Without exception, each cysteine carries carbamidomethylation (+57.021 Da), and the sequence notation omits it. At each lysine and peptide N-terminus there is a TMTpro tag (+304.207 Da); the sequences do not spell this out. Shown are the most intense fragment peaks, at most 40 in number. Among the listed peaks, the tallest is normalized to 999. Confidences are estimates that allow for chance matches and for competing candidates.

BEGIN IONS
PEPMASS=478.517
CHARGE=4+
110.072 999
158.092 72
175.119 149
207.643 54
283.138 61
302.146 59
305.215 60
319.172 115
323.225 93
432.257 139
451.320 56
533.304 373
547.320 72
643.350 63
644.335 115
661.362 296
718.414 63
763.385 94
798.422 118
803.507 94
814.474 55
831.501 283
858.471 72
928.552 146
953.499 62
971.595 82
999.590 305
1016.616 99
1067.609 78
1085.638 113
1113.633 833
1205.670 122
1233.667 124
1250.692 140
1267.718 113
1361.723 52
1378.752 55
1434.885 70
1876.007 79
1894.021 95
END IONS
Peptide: RGEALPANHQTLGSR - 99%
Modified residues: only the fixed ones
Molecular formula: C74[13C]7H136N26[15N]2O25
Calculated mass: 1910.0407 Da
Matched intensity: 81%
Protein: Basement membrane-specific heparan sulfate proteoglycan core protein (HSPG2, A0A9F5JAX4)
Location: 2684-2698
Protein's organism: Python bivittatus
Ion assignments: 175.119 (y_1); 319.172 (y_3); 432.257 (y_4); 533.304 (y_5); 661.362 (y_6); 798.422 (y_7); 718.414 (b_4); 831.501 (b_5); 928.552 (b_6); 999.590 (b_7); 1113.633 (b_8); 1250.692 (b_9); 1378.752 (b_10); 158.092 (y_1-NH3); 302.146 (y_3-NH3); 643.350 (y_6-H2O); 644.335 (y_6-NH3); 814.474 (b_5-NH3); 1233.667 (b_9-NH3); 1361.723 (b_10-NH3); 803.507 (a_5); 971.595 (a_7); 1085.638 (a_8); 283.138 (int. PAN); 110.072 (imm H); 305.215 (intact tag)

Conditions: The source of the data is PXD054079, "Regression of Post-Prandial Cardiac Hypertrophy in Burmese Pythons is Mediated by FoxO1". Taxon: Python bivittatus. Enzyme: trypsin. Instrument = Q Exactive HF-X. These are deconvoluted peaks, so an ion of higher charge, the precursor included, can appear at its 1+ m/z.